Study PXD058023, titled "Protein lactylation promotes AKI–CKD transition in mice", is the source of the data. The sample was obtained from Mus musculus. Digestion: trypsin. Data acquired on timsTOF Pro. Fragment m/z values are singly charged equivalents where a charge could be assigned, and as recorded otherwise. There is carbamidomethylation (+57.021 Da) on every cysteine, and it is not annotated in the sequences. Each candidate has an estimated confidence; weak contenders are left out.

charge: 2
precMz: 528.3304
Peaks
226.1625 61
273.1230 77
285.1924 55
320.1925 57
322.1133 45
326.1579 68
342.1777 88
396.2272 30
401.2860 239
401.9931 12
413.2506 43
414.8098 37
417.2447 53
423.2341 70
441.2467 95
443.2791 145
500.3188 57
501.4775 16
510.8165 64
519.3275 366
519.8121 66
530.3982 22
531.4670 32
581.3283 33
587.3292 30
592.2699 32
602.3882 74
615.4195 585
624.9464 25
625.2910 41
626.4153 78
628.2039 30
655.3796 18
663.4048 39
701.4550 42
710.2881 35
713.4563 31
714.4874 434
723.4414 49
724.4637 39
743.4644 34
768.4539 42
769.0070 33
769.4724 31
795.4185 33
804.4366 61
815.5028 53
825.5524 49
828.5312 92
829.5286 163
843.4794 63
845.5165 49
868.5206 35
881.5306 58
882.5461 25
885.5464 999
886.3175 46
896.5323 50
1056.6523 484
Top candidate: GIGNVK(+86.04)ILR 0.90
Molecular formula: C47H86N14O13
Calculated mass: 1054.6499 Da
Backbone bonds with an ion: 6 of 8
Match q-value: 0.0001
Protein match: E3 SUMO-protein ligase RanBP2 (Ranbp2, Q9ERU9)
Location: 1209-1217
Protein's organism: Mus musculus
Order not shown by the fragments: G1-I2, L8-R9
Marked peaks: 885.5464 y7 | 615.4195 y4 | 714.4874 y5 | 519.3275 precursor-H2O 2+ | 401.2860 y3 | 443.2791 y7 2+ | 441.2467 b5 | 828.5312 y6 | 342.1777 b4 | 423.2341 b5-H2O | 519.8121 precursor-NH3 2+ | 413.2506 a5 | 768.4539 b7 | 868.5206 y7-NH3 | 655.3796 b6